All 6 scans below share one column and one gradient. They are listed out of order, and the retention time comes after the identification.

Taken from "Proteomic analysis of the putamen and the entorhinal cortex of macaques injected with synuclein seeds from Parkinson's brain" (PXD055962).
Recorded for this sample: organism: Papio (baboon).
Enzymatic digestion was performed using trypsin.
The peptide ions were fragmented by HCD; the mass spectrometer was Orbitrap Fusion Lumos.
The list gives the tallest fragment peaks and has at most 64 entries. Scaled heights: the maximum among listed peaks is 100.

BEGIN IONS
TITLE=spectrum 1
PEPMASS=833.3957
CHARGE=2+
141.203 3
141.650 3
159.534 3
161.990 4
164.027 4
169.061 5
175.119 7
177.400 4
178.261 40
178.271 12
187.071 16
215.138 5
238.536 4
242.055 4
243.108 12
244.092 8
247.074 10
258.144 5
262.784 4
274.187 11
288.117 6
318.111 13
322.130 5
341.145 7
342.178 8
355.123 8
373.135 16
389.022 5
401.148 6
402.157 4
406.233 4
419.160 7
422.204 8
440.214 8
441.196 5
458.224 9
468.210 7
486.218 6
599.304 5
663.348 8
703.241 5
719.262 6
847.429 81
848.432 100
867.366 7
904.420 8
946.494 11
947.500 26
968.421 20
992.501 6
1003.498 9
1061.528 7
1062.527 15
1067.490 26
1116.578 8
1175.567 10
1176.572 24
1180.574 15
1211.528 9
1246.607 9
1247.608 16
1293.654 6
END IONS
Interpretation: EGGEIIVTDM[Oxidation]DTIEK, probability 0.99
Marked peaks: 169.061 = b2-H2O, 187.071 = b2, 244.092 = b3, 258.144 = y2-H2O, 355.123 = b4-H2O, 373.135 = b4, 458.224 = a5, 468.210 = b5-H2O, 486.218 = b5, 599.304 = b6, 867.366 = y7, 904.420 = y8-CH4SO, 968.421 = y8, 1003.498 = y9-CH4SO, 1067.490 = y9, 1116.578 = y10-CH4SO, 1180.574 = y10, 1293.654 = y11
Retention time: 47.2 min

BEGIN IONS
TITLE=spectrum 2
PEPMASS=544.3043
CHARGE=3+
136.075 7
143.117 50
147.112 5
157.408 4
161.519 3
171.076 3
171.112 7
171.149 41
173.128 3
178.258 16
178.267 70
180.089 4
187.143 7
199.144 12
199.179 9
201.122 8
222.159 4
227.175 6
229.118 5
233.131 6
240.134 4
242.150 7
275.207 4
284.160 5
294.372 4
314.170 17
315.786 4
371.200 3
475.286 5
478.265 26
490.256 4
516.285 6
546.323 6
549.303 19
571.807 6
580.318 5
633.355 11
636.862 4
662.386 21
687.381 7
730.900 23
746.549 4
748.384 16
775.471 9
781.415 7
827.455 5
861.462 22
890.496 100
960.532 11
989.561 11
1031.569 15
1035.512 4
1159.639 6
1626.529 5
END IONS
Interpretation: GLSTLQAVLDSAAEKK, probability 0.99
Marked peaks: 143.117 = a2, 147.112 = y1, 171.112 = b2, 240.134 = b3-H2O, 275.207 = y2, 475.286 = y4, 516.285 = y10 2+, 546.323 = y5, 571.807 = y11-NH3 2+, 580.318 = y11 2+, 633.355 = y6, 636.862 = y12 2+, 687.381 = y13 2+, 730.900 = y14 2+, 748.384 = y7, 861.462 = y8, 960.532 = y9, 1031.569 = y10, 1159.639 = y11
Probable co-eluting peptide: VVDLLAPYAK [z=2] - 199.144 = b2, 314.170 = b3, 478.265 = y4, 549.303 = y5, 662.386 = y6, 775.471 = y7, 890.496 = y8, 989.561 = y9
Retention time: 56.7 min

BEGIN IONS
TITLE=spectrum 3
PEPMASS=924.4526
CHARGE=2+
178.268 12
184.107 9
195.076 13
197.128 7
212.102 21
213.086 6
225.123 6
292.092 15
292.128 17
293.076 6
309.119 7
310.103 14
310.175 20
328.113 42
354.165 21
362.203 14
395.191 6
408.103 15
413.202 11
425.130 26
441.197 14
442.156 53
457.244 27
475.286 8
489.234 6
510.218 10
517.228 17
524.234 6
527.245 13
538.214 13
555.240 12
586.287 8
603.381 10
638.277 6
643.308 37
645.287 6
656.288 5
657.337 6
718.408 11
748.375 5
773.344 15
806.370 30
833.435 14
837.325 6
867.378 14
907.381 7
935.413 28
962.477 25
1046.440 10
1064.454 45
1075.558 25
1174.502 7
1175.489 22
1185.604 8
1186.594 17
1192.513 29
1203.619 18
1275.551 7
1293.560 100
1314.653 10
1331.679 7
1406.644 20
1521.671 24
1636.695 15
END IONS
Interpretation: [Gln->pyro-Glu]-QLEYQQLEDDKLSQK, probability 0.99
Marked peaks: 197.128 = a2, 225.123 = b2, 354.165 = b3, 362.203 = y3, 475.286 = y4, 489.234 = a4, 517.228 = b4, 603.381 = y5, 645.287 = b5, 657.337 = y11-H2O 2+, 718.408 = y6, 773.344 = b6, 833.435 = y7, 962.477 = y8, 1075.558 = y9, 1185.604 = y10-H2O, 1186.594 = y10-NH3, 1203.619 = y10, 1314.653 = y11-NH3, 1331.679 = y11
Probable co-eluting peptide: NPDDITQEEYGEFYK [z=2] - 212.102 = b2, 310.175 = y2, 442.156 = b4, 457.244 = y3, 555.240 = b5, 586.287 = y4, 643.308 = y5, 656.288 = b6, 806.370 = y6, 935.413 = y7, 1064.454 = y8, 1192.513 = y9, 1293.560 = y10, 1406.644 = y11, 1521.671 = y12, 1636.695 = y13
Retention time: 54.1 min

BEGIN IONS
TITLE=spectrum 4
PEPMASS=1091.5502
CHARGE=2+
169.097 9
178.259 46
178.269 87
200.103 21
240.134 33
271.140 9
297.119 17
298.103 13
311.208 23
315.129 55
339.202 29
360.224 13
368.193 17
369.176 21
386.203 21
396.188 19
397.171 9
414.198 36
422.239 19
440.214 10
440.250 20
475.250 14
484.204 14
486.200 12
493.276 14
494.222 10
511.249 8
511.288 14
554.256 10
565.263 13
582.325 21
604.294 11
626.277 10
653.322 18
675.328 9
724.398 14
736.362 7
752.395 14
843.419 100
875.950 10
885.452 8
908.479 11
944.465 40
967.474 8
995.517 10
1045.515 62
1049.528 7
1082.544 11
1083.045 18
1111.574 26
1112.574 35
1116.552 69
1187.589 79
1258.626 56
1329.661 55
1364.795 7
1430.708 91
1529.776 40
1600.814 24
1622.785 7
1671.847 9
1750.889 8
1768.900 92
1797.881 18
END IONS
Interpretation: QADVPAAVTAAAATTPAAEDAAAK, probability 0.99
Marked peaks: 169.097 = PA internal, 200.103 = b2, 240.134 = PAA internal, 297.119 = b3-H2O, 298.103 = b3-NH3, 315.129 = b3, 339.202 = VPAA internal, 360.224 = y4, 369.176 = PAAE internal, 386.203 = a4, 396.188 = b4-H2O, 397.171 = b4-NH3, 414.198 = b4, 440.250 = PAAVT internal, 475.250 = y5, 484.204 = PAAED internal, 494.222 = b5-NH3, 511.249 = b5, 511.288 = PAAVTA internal, 565.263 = b6-NH3, 604.294 = y6, 653.322 = b7, 675.328 = y7, 724.398 = a8, 752.395 = b8, 843.419 = y9, 875.950 = y20-H2O 2+, 944.465 = y10, 995.517 = b11, 1045.515 = y11, 1049.528 = b12-NH3, 1082.544 = p-H2O 2+, 1083.045 = p-NH3 2+, 1116.552 = y12, 1187.589 = y13, 1258.626 = y14, 1329.661 = y15, 1430.708 = y16, 1529.776 = y17, 1600.814 = y18, 1671.847 = y19, 1750.889 = y20-H2O, 1768.900 = y20
Retention time: 52.5 min

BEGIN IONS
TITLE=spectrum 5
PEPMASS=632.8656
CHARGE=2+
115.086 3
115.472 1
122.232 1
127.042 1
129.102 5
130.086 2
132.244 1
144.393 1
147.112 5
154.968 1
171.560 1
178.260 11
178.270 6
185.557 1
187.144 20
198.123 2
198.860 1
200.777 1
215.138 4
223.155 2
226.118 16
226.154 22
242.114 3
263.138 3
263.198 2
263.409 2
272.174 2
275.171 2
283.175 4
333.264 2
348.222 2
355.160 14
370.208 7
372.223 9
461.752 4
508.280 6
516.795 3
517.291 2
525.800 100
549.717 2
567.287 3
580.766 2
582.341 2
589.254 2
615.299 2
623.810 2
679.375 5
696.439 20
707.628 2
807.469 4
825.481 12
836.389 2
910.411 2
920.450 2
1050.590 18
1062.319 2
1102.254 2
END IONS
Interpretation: TLPQEPVKPQK, probability 0.99
Marked peaks: 129.102 = y1-H2O, 130.086 = y1-NH3, 147.112 = y1, 187.144 = a2, 198.123 = PQ-CO internal, 215.138 = b2, 226.118 = PQ internal, 226.154 = KP internal, 275.171 = y2, 355.160 = PQE internal, 372.223 = y3, 516.795 = y9-H2O 2+, 517.291 = y9-NH3 2+, 525.800 = y9 2+, 582.341 = y10 2+, 679.375 = PQEPVK internal, 696.439 = y6, 807.469 = y7-H2O, 825.481 = y7, 1050.590 = y9
Retention time: 24.2 min

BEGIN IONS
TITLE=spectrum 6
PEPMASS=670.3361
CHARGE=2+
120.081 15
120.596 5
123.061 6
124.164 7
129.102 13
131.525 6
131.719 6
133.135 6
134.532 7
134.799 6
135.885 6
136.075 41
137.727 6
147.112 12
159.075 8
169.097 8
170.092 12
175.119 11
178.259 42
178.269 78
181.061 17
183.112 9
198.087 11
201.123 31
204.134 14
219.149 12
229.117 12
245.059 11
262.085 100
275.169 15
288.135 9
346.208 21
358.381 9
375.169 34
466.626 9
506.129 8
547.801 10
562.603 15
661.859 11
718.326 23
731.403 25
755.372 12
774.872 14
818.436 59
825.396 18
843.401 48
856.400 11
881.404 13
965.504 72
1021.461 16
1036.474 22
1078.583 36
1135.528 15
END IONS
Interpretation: NM[Oxidation]LFSGTNIAAGK, probability 0.99
Marked peaks: 120.081 = imm(F), 129.102 = y1-H2O, 147.112 = y1, 198.087 = b2-CH4SO, 204.134 = y2, 245.059 = b2-NH3, 262.085 = b2, 275.169 = y3, 346.208 = y4, 375.169 = b3, 731.403 = y8, 818.436 = y9, 965.504 = y10, 1078.583 = y11
Retention time: 43.8 min